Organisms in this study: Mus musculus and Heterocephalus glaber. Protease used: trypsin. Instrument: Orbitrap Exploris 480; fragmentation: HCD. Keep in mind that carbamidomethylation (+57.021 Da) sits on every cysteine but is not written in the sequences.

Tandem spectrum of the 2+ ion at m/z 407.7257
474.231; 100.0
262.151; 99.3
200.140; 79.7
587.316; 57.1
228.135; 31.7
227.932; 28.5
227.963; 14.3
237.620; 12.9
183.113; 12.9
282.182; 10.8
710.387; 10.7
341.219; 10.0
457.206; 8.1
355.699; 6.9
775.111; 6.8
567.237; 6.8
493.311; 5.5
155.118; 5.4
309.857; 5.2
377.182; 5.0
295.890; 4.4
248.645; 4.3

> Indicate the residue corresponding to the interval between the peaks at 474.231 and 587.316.
Spacing 113.085 -> leucine or isoleucine (L/I), residue mass 113.084.

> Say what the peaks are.
* 262.151 = y(2) +SR
* 377.182 = y(3) +D
* 474.231 = y(4) +P
* 237.620 = y(4) 2+
* 587.316 = y(5) +L
* 228.135 = b(2) +NL
* 341.219 = b(3) +L
* 457.206 = y(4)-NH3
* 200.140 = a(2)

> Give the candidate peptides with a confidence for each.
{"NLLPDSR": 0.98}

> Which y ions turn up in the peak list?
y2, y3, y4 and y5.

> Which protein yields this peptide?
Coronin (Coro1b, G5BSA5, Heterocephalus glaber), residues 410 to 416.